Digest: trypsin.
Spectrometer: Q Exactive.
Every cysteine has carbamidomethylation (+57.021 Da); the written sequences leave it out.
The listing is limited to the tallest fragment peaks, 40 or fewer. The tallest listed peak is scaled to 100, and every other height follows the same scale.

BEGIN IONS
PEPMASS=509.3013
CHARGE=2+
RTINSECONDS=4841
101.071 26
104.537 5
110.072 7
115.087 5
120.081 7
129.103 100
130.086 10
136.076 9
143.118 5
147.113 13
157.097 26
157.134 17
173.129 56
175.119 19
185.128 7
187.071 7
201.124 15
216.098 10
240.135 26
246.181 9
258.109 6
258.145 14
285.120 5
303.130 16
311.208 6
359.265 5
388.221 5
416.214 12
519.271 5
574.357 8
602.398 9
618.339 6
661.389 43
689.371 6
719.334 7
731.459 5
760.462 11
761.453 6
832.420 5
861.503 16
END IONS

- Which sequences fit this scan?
  - GVTVSSQIVK [99%]

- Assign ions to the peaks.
  101.071 -> immonium Q, 129.103 -> a2, 130.086 -> y1-NH3, 147.113 -> y1, 157.097 -> b2, 173.129 -> internal VT-CO, 201.124 -> internal VT, 216.098 -> internal SQ, 240.135 -> b3-H2O, 246.181 -> y2, 258.145 -> b3, 285.120 -> internal SSQ-H2O, 303.130 -> internal SSQ, 359.265 -> y3, 416.214 -> internal SSQI, 574.357 -> y5, 661.389 -> y6, 760.462 -> y7, 861.503 -> y8

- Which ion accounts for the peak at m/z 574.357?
  You are looking at y5 at m/z 574.357, which corresponds to the last 5 residues (SQIVK), charge 1+.

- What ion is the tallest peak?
  You are looking at a2 at m/z 129.103, which corresponds to the first 2 residues (GV), charge 1+, minus CO.

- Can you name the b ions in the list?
  b2 and b3.

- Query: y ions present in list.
  y1, y2, y3, y5, y6, y7 and y8.